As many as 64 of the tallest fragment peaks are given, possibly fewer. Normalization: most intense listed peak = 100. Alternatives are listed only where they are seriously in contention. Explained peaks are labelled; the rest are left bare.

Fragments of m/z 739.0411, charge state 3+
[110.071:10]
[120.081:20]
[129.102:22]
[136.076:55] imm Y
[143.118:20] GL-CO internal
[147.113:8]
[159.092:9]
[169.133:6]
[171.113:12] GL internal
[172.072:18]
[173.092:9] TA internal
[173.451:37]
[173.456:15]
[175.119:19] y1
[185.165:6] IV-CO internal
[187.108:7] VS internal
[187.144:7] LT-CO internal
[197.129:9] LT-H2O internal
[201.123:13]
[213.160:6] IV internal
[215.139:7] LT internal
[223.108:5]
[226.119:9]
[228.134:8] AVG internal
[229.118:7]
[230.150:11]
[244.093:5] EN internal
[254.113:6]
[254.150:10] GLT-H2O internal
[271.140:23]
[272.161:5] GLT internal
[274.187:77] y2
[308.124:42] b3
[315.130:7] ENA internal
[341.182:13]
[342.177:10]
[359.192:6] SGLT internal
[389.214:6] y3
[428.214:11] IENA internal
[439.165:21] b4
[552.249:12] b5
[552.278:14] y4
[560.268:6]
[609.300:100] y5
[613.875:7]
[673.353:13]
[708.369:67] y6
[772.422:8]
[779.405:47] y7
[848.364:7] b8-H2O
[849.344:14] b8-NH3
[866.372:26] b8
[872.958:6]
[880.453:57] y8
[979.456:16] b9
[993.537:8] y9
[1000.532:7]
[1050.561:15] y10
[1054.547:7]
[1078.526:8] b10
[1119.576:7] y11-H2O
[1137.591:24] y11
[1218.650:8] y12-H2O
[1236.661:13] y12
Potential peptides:
1) SGYMIENAIVSGLTAVGYDVR, high
Monoisotopic mass: 2214.0991 Da | Matched intensity: 73% | Bonds covered: 16 of 20 | Neutral mass: 2214.101 Da | Stretches of unproven order: S1-Y3, E6-A8

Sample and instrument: Species listed for the study: Sulfurospirillum multivorans and Sulfurospirillum cavolei NBRC 109482. The sample: material: cells; extract: crude extract, short SDS gel cleanup. Digestion protease: trypsin. Acquisition details: instrument Orbitrap Fusion, fragmentation HCD.